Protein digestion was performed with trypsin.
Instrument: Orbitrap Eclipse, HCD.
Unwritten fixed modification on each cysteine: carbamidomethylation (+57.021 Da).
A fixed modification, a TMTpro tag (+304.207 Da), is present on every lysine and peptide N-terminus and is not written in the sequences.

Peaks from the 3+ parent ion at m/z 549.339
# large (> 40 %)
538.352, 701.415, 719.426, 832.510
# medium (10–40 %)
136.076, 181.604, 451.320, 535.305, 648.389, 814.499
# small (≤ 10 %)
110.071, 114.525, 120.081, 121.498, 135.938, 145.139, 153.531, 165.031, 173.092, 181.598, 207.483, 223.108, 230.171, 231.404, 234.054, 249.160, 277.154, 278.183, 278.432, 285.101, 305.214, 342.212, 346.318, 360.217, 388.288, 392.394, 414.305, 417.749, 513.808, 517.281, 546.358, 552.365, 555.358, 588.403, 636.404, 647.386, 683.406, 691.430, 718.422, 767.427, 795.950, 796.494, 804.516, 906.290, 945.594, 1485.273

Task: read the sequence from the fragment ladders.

The precursor ion at m/z 549.339 carries charge 3+, so its neutral mass is 1644.995 Da.

y series, C-terminal end first, starting from the mass of water plus a proton (19.018):
y1 451.320: +432.302 = K(+304.21)
y2 538.352: +87.032 = S
y3 701.415: +163.063 = Y
y4 814.499: +113.084 = L/I
From the last y ion to the intact peptide (MH+): 831.50 = residues not identified by this step

b series from the N-terminal end, starting value H+ (1.007):
b2 535.305: +534.298 = a gap consistent with E + T, or M + V, after taking off the terminal +304.21
b3 648.389: +113.084 = L/I
b4 719.426: +71.037 = A
b5 832.510: +113.084 = L/I
b6 945.594: +113.084 = L/I
Last b -> MH+ - H2O (whole peptide): 682.40 = residues not identified by this step

These steps get as far as {534.298}LALLYSK, leaving the gaps open. L stands for leucine or isoleucine, which have the same mass.

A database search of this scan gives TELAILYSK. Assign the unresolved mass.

534.298: (tmtpro)-TE, 534.297 by calculation
The peptide's calculated mass is 1644.995 Da.

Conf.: almost certain, 99%
Fragment matches:
136.076: immonium Y
249.160: internal LY-CO
277.154: internal LY
305.214: tag ion
451.320: y1
535.305: b2
538.352: y2
648.389: b3
683.406: y3-H2O
691.430: a4
701.415: y3
719.426: b4
796.494: y4-H2O
804.516: a5
814.499: y4
832.510: b5
945.594: b6